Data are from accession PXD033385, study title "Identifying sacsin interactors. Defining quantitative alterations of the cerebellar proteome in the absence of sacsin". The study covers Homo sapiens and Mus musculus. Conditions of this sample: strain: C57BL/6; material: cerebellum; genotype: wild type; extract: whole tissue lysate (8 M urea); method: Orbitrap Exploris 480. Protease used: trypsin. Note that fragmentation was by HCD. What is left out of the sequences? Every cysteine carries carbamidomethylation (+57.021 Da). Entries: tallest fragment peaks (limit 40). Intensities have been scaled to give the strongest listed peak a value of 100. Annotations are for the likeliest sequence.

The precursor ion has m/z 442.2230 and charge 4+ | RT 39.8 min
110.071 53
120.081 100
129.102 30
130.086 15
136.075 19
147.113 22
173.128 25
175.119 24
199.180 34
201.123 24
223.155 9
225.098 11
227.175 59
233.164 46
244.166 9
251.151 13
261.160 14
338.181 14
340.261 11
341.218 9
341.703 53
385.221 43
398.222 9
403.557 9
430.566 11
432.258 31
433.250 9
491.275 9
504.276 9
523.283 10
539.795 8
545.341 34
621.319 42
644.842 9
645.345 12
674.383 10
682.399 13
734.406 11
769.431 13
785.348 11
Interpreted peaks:
y1 +K 147.113
y4 +GMR 491.275
b2 +IF 261.160
y1-H2O 129.102
y1-NH3 130.086
a2 233.164
imm(F) 120.081
First choice: IFANTPDSGCVLGMRK
Match probability: 60%